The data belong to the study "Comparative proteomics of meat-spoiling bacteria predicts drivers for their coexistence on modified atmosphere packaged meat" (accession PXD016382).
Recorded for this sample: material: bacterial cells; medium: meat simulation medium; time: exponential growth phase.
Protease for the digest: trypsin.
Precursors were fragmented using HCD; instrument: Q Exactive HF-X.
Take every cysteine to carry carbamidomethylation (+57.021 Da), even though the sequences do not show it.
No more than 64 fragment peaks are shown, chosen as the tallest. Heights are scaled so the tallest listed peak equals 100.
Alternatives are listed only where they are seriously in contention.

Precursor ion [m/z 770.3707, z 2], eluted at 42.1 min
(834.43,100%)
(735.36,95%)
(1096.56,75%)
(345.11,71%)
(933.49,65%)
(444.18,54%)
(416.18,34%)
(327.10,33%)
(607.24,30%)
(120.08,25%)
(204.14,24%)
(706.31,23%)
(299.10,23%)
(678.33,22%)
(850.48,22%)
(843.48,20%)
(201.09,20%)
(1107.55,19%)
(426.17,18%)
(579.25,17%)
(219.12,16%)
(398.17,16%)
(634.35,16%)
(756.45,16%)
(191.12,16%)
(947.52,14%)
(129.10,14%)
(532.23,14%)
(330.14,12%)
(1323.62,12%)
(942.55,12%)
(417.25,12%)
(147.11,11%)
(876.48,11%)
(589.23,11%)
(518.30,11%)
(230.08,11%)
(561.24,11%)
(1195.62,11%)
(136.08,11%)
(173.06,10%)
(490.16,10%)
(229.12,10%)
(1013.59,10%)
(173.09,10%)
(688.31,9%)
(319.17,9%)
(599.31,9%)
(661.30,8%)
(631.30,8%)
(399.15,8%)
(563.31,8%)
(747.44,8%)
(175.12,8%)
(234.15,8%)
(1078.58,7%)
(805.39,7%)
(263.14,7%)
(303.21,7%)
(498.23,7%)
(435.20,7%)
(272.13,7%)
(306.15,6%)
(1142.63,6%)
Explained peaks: 129.10 is y1-H2O+, 136.08 is imm. Y, 147.11 is y1+, 173.06 is b2+, 204.14 is y2+, 230.08 is b3+, 263.14 is internal-VY, 272.13 is internal-GDV, 303.21 is y3+, 327.10 is b4-H2O+, 345.11 is b4+, 416.18 is a5+, 417.25 is y4+, 426.17 is b5-H2O+, 435.20 is internal-GDVY, 444.18 is b5+, 518.30 is y5+, 579.25 is a6+, 589.23 is b6-H2O+, 607.24 is b6+, 678.33 is y6+, 688.31 is b7-H2O+, 706.31 is b7+, 735.36 is y7+, 805.39 is b8+, 834.43 is y8+, 933.49 is y9+, 1096.56 is y10+, 1195.62 is y11+
Plausible peptides: {"N(deam)GGDVYVVGCTNVGK": "99%"}
Formula: C64H102N18O24S; Calculated mass: 1538.7035 Da; Order not shown by the fragments: N1-G2